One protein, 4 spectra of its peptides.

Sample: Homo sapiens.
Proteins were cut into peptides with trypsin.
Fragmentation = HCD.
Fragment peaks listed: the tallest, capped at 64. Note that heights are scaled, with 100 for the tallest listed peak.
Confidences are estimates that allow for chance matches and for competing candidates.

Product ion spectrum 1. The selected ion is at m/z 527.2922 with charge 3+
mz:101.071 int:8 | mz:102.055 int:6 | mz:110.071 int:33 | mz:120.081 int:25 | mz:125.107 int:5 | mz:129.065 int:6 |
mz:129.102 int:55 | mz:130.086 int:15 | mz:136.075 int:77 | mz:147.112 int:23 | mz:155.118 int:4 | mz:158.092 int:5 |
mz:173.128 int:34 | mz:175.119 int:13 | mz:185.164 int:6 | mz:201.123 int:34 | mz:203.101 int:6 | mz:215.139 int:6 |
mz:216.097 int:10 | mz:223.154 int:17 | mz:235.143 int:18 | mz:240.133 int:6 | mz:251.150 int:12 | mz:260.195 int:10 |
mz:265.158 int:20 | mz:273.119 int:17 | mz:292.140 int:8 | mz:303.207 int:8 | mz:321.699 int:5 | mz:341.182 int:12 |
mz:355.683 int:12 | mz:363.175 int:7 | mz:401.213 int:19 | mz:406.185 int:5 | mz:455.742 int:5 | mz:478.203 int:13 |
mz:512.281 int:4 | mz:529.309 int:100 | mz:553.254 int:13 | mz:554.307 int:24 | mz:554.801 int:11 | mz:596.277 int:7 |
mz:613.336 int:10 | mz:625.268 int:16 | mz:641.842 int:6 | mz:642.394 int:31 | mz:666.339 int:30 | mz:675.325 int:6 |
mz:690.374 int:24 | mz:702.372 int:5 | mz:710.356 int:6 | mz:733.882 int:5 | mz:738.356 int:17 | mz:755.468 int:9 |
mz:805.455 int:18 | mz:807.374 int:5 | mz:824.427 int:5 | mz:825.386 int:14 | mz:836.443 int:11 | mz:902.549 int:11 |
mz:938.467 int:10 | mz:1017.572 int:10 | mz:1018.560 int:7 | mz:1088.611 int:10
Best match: LSPGHADFILPERK - firm
Peak annotations:
Imm-E	102.055
Imm-H	110.071
Imm-F	120.081
y1-H2O	129.102
y1-NH3	130.086
y1	147.112
a2	173.128
b2	201.123
y4++	265.158
internal-PGH	292.140
y5++	321.699
internal-PGHA	363.175
internal-PGHAD	478.203
y4-NH3	512.281
y4	529.309
y10++	613.336
internal-PGHADF	625.268
y11++	641.842
y5	642.394
y12++	690.374
y13++	733.882
y6	755.468
b8-H2O	807.374
b8	825.386
y7	902.549
b9	938.467
y8	1017.572
y9	1088.611

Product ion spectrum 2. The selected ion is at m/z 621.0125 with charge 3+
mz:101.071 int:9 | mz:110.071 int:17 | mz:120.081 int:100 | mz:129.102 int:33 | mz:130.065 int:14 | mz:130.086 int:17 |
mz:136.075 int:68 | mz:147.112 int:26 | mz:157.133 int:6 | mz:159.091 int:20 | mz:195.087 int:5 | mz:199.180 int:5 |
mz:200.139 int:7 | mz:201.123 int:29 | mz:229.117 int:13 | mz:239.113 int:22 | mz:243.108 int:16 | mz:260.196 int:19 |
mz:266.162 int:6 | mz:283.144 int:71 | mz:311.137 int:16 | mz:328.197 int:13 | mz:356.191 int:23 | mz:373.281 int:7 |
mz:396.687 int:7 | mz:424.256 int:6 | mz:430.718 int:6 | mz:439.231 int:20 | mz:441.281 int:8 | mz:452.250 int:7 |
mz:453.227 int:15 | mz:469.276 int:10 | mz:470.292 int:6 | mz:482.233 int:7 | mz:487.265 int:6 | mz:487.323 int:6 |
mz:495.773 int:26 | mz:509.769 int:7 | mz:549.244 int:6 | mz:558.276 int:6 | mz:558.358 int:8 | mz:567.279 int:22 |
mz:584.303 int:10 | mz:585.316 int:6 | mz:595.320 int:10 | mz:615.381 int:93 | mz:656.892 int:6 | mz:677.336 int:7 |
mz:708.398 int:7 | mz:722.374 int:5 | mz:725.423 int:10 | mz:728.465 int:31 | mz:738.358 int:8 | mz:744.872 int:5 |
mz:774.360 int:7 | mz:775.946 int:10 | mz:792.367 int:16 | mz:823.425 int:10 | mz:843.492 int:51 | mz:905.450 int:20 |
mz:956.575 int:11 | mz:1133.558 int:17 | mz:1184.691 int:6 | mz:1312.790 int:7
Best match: FYTHKDILDIGANILK - firm
Peak annotations:
Imm-H	110.071
Imm-F	120.081
y1-H2O	129.102
y1-NH3	130.086
Imm-Y	136.075
y1	147.112
internal-DI-CO	201.123
internal-DI	229.117
internal-TH	239.113
internal-GAN	243.108
y2	260.196
internal-HK	266.162
a2	283.144
b2	311.137
internal-IGAN	356.191
y3	373.281
b6++	396.687
b7++	453.227
y4-NH3	470.292
internal-THKD	482.233
y4	487.323
b8++	509.769
b4	549.244
b9-H2O++	558.276
y5	558.358
b9++	567.279
y6	615.381
y12++	656.892
b5	677.336
y13++	725.423
y7	728.465
b13++	744.872
b6-H2O	774.360
y14++	775.946
b6	792.367
y8	843.492
b7	905.450
y9	956.575
b9	1133.558
y11	1184.691
y12	1312.790

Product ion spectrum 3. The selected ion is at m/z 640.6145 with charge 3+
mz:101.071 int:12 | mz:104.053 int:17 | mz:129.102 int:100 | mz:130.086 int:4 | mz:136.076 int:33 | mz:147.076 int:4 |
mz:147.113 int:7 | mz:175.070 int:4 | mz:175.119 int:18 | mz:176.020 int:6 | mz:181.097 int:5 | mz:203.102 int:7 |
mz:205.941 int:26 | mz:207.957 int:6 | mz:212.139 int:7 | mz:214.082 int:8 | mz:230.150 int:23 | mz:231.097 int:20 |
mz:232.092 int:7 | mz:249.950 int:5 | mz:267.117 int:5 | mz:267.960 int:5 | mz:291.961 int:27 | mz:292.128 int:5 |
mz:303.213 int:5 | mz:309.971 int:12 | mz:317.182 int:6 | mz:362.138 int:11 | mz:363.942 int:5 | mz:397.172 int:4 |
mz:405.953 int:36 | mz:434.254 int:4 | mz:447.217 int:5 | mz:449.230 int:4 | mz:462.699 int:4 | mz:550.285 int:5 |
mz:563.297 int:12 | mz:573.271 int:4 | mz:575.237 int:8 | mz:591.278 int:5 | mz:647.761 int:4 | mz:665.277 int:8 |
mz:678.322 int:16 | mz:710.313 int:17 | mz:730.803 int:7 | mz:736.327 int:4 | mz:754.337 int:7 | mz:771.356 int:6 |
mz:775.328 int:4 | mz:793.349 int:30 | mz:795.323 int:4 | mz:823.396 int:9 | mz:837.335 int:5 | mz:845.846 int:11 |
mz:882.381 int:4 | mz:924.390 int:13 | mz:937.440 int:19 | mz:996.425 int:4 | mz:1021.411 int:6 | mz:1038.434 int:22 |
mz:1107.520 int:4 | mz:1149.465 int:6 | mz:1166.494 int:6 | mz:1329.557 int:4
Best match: TKTEMYQNMDDEMKR - firm
Peak annotations:
Imm-Q	101.071
Imm-M	104.053
Imm-Y	136.076
y1	175.119
internal-TE-CO	203.102
b2-H2O	212.139
b2	230.150
internal-TE	231.097
internal-YQ	292.128
y2	303.213
internal-TEM	362.138
y3	434.254
y7++	462.699
y4	563.297
b5-H2O	573.271
y9-NH3++	575.237
b5	591.278
y10++	665.277
y5	678.322
y11++	730.803
b6-H2O	736.327
b6	754.337
y6	793.349
y12++	795.323
y13-NH3++	837.335
y13++	845.846
y7	924.390
y8-NH3	1021.411
y8	1038.434
y9-NH3	1149.465
y9	1166.494
y10	1329.557

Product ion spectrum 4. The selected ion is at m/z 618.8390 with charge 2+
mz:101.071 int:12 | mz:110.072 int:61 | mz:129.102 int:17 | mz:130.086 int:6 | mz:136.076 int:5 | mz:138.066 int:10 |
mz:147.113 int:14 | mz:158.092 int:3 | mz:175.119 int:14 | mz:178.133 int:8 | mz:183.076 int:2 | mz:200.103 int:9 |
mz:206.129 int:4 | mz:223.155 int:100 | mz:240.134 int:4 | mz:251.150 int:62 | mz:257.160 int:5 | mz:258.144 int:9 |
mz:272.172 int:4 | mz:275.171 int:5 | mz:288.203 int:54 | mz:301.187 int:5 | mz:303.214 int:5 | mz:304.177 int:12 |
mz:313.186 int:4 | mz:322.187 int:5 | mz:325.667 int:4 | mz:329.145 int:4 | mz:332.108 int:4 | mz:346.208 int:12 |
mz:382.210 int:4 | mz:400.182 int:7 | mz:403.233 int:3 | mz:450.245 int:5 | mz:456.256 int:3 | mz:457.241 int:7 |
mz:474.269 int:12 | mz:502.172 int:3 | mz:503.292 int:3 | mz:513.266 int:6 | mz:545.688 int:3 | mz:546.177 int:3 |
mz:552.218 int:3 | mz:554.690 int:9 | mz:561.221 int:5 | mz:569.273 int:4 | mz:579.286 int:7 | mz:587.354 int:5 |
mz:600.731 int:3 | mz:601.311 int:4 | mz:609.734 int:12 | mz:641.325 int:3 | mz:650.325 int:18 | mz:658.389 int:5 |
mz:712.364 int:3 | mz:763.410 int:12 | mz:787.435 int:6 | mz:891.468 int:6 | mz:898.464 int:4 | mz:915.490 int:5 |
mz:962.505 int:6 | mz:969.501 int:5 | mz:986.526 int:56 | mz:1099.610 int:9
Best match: HIAQEAIQAQK - firm
Peak annotations:
Imm-Q	101.071
Imm-H	110.072
y1-H2O	129.102
y1-NH3	130.086
y1	147.113
internal-AQ	200.103
a2	223.155
b2	251.150
y2-H2O	257.160
y2-NH3	258.144
y2	275.171
b3-H2O	304.177
internal-IAQ	313.186
b3	322.187
b6++	325.667
internal-AQE	329.145
y3	346.208
b7++	382.210
internal-AQEA	400.182
b4	450.245
y4-H2O	456.256
y4-NH3	457.241
y4	474.269
b5	579.286
y5	587.354
b6	650.325
y6	658.389
b7	763.410
y7	787.435
b8	891.468
y8-NH3	898.464
y8	915.490
b9	962.505
y9-NH3	969.501
y9	986.526
y10	1099.610

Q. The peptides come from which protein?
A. Uncharacterized protein C6orf163 (C6orf163, Q5TEZ5).

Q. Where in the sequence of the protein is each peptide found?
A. FYTHKDILDIGANILK (42-57), TKTEMYQNMDDEMKR (123-137), HIAQEAIQAQK (174-184), LSPGHADFILPERK (300-313).

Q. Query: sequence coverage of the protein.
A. Of 329 residues, they cover 56 (17%).